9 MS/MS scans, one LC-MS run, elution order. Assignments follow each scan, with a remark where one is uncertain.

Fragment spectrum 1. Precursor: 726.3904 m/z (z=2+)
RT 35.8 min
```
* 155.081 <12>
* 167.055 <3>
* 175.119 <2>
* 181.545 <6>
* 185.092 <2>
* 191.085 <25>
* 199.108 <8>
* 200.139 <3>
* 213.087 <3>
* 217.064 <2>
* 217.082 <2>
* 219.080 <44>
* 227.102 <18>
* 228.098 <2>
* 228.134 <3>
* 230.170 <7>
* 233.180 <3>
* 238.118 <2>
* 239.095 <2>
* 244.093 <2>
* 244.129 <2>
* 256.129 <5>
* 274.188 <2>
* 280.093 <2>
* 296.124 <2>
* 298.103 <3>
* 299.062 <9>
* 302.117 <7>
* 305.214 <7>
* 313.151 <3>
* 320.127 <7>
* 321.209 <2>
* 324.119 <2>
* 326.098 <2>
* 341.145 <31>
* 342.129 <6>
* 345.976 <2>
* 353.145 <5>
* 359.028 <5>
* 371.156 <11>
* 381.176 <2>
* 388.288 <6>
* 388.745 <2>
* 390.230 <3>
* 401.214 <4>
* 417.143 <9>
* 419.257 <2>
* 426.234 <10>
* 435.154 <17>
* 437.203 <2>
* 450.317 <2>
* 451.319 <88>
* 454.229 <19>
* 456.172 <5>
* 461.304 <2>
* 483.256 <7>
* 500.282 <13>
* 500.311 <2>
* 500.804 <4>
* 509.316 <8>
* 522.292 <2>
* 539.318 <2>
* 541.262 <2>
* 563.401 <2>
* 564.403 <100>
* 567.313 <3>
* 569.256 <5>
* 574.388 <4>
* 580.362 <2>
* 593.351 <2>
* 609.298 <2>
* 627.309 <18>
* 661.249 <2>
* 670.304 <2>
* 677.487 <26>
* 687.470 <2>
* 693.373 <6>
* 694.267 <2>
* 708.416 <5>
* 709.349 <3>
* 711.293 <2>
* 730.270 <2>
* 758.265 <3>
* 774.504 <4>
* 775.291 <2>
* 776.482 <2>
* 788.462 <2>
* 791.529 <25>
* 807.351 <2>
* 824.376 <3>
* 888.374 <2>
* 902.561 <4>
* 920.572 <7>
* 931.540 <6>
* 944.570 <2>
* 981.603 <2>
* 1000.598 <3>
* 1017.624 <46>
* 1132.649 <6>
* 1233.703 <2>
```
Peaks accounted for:
b(2)-CH4SO: 155.081
internal-DP-CO: 185.092
a(2): 191.085
internal-PE-CO: 199.108
internal-NI-CO: 200.139
internal-DP: 213.087
internal-TD: 217.082
b(2): 219.080
internal-PE: 227.102
internal-NI: 228.134
internal-EN: 244.093
b(3)-CH4SO: 256.129
b(3)-H2O: 302.117
intact tag: 305.214
b(3): 320.127
internal-DPE-H2O: 324.119
internal-PEN: 341.145
internal-DPE: 342.129
b(4)-CH4SO: 371.156
b(4)-H2O: 417.143
b(4): 435.154
y(1): 451.319
internal-PENI: 454.229
internal-DPEN: 456.172
y(6)-H2O++: 500.311
y(6)-NH3++: 500.804
y(6)++: 509.316
y(2): 564.403
internal-PENII: 567.313
b(6): 661.249
y(3): 677.487
b(7)-CH4SO: 711.293
b(7)-NH3: 758.265
y(4)-NH3: 774.504
b(7): 775.291
y(4): 791.529
b(8)-CH4SO: 824.376
b(8): 888.374
y(5)-H2O: 902.561
y(5): 920.572
y(6)-NH3: 1000.598
y(6): 1017.624
y(7): 1132.649
y(8): 1233.703
Peptide: M(+15.99)ATDPENIIK(+304.21) (very high, 99%)

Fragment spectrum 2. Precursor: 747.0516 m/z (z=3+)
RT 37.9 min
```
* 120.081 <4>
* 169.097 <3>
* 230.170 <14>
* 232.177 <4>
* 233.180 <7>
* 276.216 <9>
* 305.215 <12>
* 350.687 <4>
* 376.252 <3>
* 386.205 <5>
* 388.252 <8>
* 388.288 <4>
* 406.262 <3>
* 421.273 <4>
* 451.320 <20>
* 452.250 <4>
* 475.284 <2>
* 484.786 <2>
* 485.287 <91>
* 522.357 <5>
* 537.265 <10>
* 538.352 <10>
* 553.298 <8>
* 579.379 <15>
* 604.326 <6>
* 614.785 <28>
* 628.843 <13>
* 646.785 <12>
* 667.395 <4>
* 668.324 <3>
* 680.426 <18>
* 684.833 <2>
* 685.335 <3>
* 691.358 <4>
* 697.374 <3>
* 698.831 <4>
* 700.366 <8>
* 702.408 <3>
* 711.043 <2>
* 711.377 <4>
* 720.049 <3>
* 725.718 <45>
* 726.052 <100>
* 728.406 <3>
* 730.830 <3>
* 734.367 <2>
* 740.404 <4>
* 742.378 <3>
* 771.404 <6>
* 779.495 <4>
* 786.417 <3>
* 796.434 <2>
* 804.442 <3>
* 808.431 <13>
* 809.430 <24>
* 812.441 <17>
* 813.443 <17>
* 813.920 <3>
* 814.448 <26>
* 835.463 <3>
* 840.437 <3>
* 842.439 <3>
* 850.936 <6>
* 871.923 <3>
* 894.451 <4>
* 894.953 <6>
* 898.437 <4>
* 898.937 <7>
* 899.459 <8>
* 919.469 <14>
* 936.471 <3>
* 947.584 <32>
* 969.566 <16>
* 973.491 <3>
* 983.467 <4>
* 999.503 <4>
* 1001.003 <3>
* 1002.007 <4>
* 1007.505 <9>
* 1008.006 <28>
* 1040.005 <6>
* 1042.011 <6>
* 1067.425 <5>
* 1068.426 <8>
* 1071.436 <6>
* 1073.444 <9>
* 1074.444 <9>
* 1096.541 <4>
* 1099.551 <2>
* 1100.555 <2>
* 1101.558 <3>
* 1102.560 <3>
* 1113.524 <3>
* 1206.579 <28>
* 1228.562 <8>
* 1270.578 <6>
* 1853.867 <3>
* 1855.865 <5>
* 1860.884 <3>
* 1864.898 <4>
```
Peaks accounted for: no ion series assigned
Peptide: unidentified

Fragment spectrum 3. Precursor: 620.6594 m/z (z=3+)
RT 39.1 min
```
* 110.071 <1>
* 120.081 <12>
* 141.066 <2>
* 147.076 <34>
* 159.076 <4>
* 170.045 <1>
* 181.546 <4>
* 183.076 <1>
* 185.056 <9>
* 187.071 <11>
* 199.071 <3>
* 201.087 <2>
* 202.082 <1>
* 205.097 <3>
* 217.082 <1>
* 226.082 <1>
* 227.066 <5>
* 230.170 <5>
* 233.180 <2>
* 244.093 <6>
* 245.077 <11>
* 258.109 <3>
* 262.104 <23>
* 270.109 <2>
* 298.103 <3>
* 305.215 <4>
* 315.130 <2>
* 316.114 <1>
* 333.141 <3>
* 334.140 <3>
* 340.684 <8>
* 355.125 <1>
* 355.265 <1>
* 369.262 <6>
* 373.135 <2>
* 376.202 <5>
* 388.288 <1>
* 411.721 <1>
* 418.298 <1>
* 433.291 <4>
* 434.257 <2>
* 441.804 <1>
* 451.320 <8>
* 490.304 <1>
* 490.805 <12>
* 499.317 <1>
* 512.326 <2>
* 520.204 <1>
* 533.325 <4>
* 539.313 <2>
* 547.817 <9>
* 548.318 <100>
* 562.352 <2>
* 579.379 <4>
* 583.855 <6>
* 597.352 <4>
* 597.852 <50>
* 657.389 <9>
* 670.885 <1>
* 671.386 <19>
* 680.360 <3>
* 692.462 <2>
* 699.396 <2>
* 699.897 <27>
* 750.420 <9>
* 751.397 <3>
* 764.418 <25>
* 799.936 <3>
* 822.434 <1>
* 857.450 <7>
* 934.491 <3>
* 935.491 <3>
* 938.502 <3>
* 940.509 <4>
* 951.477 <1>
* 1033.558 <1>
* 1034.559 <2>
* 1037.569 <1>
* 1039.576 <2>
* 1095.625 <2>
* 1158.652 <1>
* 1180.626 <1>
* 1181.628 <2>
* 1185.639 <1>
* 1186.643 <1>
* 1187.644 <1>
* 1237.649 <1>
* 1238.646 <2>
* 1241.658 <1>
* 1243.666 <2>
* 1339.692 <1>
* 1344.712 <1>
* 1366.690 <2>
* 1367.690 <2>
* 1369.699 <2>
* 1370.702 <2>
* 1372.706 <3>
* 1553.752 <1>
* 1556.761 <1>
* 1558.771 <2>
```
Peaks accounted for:
imm F: 120.081
y(1): 147.076
internal-GE-CO: 159.076
internal-EA-H2O: 183.076
internal-GE: 187.071
internal-EA: 201.087
internal-FG: 205.097
y(2)-H2O: 244.093
y(2)-NH3: 245.077
internal-GEA: 258.109
y(2): 262.104
intact tag: 305.215
y(3)-H2O: 315.130
y(3)-NH3: 316.114
y(3): 333.141
internal-FGE: 334.140
b(1)++: 369.262
internal-GEAD: 373.135
b(2)++: 433.291
b(3)++: 490.805
b(4)-H2O++: 539.313
b(4)++: 548.318
b(5)++: 597.852
b(6)++: 671.386
b(7)++: 699.897
b(8)++: 764.418
b(9)++: 799.936
b(10)++: 857.450
b(4): 1095.625
Peptide: (+304.21)-K(+304.21)QN(+0.98)DVFGEADQ (high, 95%)

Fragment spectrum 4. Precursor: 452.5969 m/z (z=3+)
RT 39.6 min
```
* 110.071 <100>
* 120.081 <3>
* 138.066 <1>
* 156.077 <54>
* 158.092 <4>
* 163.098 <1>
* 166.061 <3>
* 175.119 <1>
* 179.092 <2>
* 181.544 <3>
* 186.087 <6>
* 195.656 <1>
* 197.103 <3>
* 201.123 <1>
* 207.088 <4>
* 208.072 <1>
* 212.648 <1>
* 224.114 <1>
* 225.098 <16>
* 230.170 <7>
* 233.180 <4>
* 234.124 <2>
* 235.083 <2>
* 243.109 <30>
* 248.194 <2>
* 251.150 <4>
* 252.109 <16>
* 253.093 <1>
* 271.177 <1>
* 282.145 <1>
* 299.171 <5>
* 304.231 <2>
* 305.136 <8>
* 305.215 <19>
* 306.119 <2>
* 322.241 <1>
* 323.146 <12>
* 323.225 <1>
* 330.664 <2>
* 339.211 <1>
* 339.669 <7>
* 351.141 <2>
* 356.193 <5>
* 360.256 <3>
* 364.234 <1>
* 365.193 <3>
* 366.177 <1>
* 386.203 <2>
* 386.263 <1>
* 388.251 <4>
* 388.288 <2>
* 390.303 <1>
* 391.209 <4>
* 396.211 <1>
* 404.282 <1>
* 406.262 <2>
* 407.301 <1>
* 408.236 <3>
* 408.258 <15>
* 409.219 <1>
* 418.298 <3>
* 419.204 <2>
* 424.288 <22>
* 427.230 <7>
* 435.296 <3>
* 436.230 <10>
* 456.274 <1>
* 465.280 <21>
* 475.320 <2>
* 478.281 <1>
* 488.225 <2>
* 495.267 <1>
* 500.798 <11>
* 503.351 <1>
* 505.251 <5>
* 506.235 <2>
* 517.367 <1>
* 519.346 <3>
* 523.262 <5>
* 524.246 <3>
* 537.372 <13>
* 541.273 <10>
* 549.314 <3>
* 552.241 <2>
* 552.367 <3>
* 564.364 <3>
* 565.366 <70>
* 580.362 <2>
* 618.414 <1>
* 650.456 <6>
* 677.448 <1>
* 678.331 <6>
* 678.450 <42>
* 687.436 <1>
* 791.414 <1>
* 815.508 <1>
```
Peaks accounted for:
imm H: 110.071
imm F: 120.081
y(1)-H2O: 138.066
y(1): 156.077
internal-NA-CO: 158.092
internal-NA: 186.087
internal-LS: 201.123
internal-HN-CO: 224.114
y(2)-H2O: 225.098
y(2): 243.109
internal-IH: 251.150
internal-HN: 252.109
internal-NAL: 299.171
intact tag: 305.215
internal-HNA: 323.146
y(6)-H2O++: 330.664
y(6)++: 339.669
y(3): 356.193
internal-IIH: 364.234
internal-IHN: 365.193
internal-NALS: 386.203
y(7)++: 396.211
b(4)++: 408.258
y(4)-H2O: 409.219
a(1): 424.288
y(4): 427.230
internal-IHNA: 436.230
b(5)-H2O++: 456.274
b(5)++: 465.280
b(6)++: 500.798
y(5)-H2O: 523.262
y(5)-NH3: 524.246
a(2): 537.372
y(5): 541.273
b(2): 565.366
a(3): 650.456
y(6): 678.331
b(3): 678.450
y(7): 791.414
b(4): 815.508
Peptide: (+304.21)-FIIHNALSH (very high, 99%)
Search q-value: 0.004

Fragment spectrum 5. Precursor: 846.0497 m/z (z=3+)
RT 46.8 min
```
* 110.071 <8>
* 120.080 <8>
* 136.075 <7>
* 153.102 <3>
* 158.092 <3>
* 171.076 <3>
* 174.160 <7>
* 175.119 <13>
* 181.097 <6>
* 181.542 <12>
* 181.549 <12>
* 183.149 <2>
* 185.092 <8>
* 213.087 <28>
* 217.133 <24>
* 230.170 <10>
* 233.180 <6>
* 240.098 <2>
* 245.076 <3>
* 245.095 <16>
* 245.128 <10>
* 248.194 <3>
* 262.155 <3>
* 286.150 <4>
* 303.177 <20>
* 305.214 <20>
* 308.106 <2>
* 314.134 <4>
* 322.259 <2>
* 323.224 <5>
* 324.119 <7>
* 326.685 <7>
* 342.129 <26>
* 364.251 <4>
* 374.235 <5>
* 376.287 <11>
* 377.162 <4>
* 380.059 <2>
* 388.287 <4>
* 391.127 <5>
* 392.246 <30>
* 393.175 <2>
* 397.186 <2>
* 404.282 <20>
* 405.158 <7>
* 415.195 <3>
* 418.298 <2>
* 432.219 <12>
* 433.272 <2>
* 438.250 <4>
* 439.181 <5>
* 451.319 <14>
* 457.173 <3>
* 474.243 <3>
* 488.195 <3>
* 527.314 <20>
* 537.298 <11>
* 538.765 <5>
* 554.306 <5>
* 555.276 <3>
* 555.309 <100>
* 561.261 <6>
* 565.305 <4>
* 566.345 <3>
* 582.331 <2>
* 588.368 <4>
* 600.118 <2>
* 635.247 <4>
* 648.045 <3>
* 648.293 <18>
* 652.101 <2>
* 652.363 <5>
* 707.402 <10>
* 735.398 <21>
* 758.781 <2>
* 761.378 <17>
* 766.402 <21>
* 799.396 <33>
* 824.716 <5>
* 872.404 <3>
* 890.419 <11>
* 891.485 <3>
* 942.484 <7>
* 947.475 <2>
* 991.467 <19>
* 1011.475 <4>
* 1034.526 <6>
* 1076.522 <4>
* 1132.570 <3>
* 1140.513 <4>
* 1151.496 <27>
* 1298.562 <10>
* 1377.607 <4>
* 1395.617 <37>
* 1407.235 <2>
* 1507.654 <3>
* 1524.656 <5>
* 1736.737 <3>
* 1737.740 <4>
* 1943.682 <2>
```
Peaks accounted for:
imm F: 120.080
imm Y: 136.075
y(1)-NH3: 158.092
y(1): 175.119
internal-PD-CO: 185.092
internal-PD: 213.087
internal-PF-CO: 217.133
internal-DE: 245.076
internal-PM(+15.99): 245.095
internal-PF: 245.128
y(2)-NH3: 286.150
y(2): 303.177
intact tag: 305.214
internal-FC(+57.02): 308.106
internal-PDE-H2O: 324.119
internal-PDE: 342.129
a(1): 364.251
internal-C(+57.02)TE: 391.127
b(1): 392.246
internal-PFC(+57.02): 405.158
y(3)-NH3: 415.195
y(3): 432.219
internal-PDEP: 439.181
internal-PM(+15.99)PD: 457.173
a(2): 527.314
b(2)-H2O: 537.298
b(2): 555.309
y(4): 561.261
internal-PFC(+57.02)TE: 635.247
y(5): 648.293
b(3): 652.363
b(4)-CH4SO: 735.398
y(6): 761.378
b(4): 799.396
y(7)-H2O: 872.404
y(7): 890.419
b(6)-CH4SO: 947.475
y(8): 991.467
b(6): 1011.475
b(7)-CH4SO: 1076.522
b(7): 1140.513
y(9): 1151.496
y(10): 1298.562
y(11)-H2O: 1377.607
y(11): 1395.617
y(12): 1524.656
y(14): 1736.737
y(14) iso1: 1737.740
Peptide: (+304.21)-SYPM(+15.99)PDEPFC(+57.02)TELSEEQR picked at isotope +1 (very high, 99%)
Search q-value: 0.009

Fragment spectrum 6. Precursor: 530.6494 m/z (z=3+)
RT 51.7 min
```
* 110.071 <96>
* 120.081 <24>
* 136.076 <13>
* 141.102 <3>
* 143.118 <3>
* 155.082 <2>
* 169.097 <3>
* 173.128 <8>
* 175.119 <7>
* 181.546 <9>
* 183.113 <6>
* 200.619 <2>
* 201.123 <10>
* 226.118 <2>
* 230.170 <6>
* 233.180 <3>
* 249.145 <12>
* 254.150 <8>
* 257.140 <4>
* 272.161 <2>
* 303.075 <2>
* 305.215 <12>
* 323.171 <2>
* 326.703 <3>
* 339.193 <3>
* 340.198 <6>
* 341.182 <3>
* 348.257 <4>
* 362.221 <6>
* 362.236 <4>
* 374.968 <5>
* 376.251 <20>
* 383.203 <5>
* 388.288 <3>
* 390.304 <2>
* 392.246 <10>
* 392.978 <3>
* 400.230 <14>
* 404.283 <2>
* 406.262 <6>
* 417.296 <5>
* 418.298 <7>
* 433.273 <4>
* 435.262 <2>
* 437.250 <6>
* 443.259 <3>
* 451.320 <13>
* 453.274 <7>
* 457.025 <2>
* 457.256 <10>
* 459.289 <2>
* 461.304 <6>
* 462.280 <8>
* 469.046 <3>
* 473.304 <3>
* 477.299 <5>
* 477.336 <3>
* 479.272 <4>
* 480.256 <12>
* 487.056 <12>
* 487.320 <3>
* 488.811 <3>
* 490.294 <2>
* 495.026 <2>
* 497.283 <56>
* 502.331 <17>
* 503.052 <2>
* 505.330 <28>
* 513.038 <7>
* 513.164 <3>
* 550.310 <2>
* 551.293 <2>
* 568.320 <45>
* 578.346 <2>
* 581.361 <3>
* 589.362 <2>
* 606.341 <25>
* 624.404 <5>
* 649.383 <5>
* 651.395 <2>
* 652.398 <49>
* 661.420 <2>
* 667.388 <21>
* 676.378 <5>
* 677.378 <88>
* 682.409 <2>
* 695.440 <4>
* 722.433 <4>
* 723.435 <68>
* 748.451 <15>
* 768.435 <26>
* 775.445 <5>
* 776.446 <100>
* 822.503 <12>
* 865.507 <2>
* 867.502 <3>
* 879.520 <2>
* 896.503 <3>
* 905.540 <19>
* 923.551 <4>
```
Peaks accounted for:
imm F: 120.081
y(1): 175.119
y(4)++: 200.619
internal-PGA: 226.118
y(5)++: 249.145
internal-AVT-H2O: 254.150
internal-AVT: 272.161
intact tag: 305.215
internal-APPG: 323.171
y(4)-NH3: 383.203
b(1): 392.246
y(4): 400.230
a(2): 477.336
y(5)-NH3: 480.256
b(2)-H2O: 487.320
y(5): 497.283
b(2): 505.330
y(6)-NH3: 551.293
y(6): 568.320
a(3): 624.404
b(3): 652.398
y(7): 667.388
a(4): 695.440
b(4): 723.435
y(8): 768.435
b(5): 822.503
y(9): 867.502
b(6)-H2O: 905.540
b(6): 923.551
Peptide: (+304.21)-SLFAVTVAPPGAR (very high, 99%)
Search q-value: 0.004

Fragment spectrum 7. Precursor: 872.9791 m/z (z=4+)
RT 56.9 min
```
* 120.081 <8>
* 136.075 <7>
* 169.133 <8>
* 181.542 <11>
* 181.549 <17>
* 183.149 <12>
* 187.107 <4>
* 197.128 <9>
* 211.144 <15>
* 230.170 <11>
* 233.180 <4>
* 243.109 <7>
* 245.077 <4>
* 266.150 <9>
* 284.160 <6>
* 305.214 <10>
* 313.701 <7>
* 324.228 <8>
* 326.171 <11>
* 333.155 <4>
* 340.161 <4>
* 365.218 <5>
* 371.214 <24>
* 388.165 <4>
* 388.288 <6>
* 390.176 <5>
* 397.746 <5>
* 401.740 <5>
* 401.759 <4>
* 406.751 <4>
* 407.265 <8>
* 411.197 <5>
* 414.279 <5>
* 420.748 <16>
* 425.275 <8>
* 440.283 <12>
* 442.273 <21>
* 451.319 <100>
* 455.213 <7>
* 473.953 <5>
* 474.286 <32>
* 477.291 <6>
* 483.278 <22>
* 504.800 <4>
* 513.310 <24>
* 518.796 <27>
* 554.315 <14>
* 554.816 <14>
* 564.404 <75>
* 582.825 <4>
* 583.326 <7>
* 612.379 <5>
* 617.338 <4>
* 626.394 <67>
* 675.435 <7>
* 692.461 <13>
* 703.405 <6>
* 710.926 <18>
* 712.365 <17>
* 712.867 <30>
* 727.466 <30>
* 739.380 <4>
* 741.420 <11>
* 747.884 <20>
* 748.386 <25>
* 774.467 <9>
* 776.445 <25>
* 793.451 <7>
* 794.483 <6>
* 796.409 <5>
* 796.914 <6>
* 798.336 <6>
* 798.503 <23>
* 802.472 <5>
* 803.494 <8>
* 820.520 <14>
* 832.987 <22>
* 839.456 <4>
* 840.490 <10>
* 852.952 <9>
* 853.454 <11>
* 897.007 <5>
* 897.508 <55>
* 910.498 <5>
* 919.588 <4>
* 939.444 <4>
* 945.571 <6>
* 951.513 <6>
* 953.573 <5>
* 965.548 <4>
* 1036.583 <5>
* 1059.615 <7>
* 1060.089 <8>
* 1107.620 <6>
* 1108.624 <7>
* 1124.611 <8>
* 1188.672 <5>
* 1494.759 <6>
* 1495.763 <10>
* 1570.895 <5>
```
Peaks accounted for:
imm F: 120.081
imm Y: 136.075
internal-PV-CO: 169.133
internal-LP-CO: 183.149
internal-VS: 187.107
internal-PV: 197.128
internal-LP: 211.144
internal-AGGG: 243.109
internal-PVS-H2O: 266.150
internal-PVS: 284.160
intact tag: 305.214
b(3)++: 313.701
internal-PLL: 324.228
internal-NFA: 333.155
internal-PAGGG: 340.161
b(5)++: 397.746
internal-PAGGGA: 411.197
a(1): 414.279
internal-PLLT: 425.275
b(1): 442.273
y(1): 451.319
b(8)++: 483.278
b(2): 513.310
b(9)++: 518.796
b(10)++: 554.315
b(10)++ iso1: 554.816
y(2): 564.404
b(11)++: 582.825
b(12)-H2O++: 617.338
b(3): 626.394
b(14)++: 712.365
y(3): 727.466
b(15)++: 747.884
b(15)++ iso1: 748.386
b(5): 794.483
b(16)++: 796.409
b(16)++ iso1: 796.914
y(4): 798.503
b(17)++: 852.952
b(17)++ iso1: 853.454
y(5): 945.571
b(8): 965.548
b(9): 1036.583
y(6): 1059.615
b(10): 1107.620
b(10) iso1: 1108.624
b(15): 1494.759
b(15) iso1: 1495.763
Peptide: (+304.21)-HALPAGGGAAGSGDAPLLTPVSVQ(+0.98)NFAYLK(+304.21) (moderate, 75%); (+304.21)-HALPAGGGAAGSGDAPLLTPVSVQN(+0.98)FAYLK(+304.21) (very low, 15%)

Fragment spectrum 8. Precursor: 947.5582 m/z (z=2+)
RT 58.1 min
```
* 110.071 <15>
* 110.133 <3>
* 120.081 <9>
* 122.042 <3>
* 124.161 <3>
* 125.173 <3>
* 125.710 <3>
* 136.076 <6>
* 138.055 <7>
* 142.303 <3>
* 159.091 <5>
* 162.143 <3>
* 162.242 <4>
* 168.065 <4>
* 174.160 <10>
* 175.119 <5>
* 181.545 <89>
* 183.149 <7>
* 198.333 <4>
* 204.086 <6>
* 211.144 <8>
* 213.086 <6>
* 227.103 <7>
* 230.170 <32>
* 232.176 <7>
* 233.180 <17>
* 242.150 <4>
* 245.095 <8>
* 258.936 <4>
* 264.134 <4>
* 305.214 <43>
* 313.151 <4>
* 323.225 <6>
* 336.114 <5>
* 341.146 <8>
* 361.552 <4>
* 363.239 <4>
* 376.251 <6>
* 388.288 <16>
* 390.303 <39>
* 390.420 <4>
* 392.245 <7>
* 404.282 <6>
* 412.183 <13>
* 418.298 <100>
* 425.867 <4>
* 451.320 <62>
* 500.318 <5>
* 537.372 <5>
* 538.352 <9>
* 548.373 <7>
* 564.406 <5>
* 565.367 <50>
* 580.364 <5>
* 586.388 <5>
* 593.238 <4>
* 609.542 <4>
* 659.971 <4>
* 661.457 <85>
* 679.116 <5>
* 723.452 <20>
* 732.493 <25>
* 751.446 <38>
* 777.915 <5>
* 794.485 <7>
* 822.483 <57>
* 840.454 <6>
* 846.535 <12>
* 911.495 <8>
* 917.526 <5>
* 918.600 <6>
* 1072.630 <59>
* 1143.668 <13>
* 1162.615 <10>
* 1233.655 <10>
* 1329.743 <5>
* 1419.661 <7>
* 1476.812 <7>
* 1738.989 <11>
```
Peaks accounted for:
imm F: 120.081
imm W: 159.091
internal-PL-CO: 183.149
internal-PL: 211.144
internal-PE: 227.103
intact tag: 305.214
internal-PEN: 341.146
a(1): 390.303
internal-APEN: 412.183
b(1): 418.298
y(1): 451.320
a(2): 537.372
y(2): 564.406
b(2): 565.367
y(3): 661.457
a(3): 723.452
y(4): 732.493
b(3): 751.446
a(4): 794.485
b(4): 822.483
y(5): 846.535
y(7): 1072.630
y(8): 1143.668
b(7): 1162.615
b(8): 1233.655
y(9): 1329.743
y(10): 1476.812
Peptide: (+304.21)-IFWAPENAPLK(+304.21) (very high, 99%)
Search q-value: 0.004

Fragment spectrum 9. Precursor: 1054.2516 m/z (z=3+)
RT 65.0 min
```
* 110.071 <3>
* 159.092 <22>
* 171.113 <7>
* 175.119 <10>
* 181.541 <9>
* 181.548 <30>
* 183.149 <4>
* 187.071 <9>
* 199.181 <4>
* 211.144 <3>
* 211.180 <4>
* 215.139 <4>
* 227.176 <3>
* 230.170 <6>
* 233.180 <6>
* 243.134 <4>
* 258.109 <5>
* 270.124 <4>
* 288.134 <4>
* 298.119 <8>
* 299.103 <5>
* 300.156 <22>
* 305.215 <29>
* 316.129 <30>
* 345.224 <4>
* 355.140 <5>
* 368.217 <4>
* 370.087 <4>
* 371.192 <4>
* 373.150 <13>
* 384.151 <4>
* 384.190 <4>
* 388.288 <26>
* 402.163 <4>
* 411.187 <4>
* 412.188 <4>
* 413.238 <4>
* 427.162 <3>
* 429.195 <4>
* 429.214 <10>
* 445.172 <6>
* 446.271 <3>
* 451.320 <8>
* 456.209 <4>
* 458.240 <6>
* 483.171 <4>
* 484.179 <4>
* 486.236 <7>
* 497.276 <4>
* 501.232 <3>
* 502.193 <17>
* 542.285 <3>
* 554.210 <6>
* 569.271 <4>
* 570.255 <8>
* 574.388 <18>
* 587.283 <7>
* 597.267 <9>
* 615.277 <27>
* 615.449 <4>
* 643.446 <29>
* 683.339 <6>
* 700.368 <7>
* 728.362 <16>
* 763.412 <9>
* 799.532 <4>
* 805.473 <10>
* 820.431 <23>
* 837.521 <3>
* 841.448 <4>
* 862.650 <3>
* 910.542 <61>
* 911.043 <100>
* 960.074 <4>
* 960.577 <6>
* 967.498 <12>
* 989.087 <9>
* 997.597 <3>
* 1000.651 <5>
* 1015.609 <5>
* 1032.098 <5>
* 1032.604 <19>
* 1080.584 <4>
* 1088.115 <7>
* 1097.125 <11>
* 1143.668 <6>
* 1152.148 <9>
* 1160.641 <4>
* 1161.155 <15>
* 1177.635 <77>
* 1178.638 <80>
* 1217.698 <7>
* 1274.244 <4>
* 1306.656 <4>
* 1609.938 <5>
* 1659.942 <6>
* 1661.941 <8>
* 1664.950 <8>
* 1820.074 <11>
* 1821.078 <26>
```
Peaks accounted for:
imm W: 159.092
b(2): 171.113
y(1): 175.119
b(3): 300.156
intact tag: 305.215
y(3): 345.224
internal-GEW-H2O: 355.140
internal-IQE: 371.192
internal-GEW: 373.150
internal-QESG: 402.163
internal-EWE-H2O: 427.162
internal-WEL: 429.214
internal-EWE: 445.172
y(4): 446.271
a(4): 458.240
b(4): 486.236
internal-GEWE: 502.193
a(5): 587.283
b(5)-H2O: 597.267
b(5): 615.277
internal-PLK(+304.21): 643.446
a(6): 700.368
b(6): 728.362
y(7): 763.412
y(12)++: 805.473
y(8): 820.431
b(7): 841.448
y(14)++: 910.542
y(14)++ iso1: 911.043
y(15)++: 960.074
y(15)++ iso1: 960.577
y(9): 967.498
internal-PLK(+304.21)PLF: 1000.651
y(17)++: 1032.098
y(10): 1080.584
y(18)-NH3++: 1088.115
y(19)-NH3++: 1152.148
y(11): 1177.635
y(11) iso1: 1178.638
y(12): 1609.938
y(14): 1820.074
Peptide: IGEWELIQESGVPLK(+304.21)PLFGPGYTGIR (very high, 99%)

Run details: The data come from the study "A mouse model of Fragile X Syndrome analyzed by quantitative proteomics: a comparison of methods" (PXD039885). The sample comes from Mus musculus. Experimental condition: material: cerebellum; tmt mix: wild type and Fmr1 knockout. Proteins were digested with trypsin. Tandem mass spectra were obtained on Orbitrap Eclipse by means of HCD fragmentation.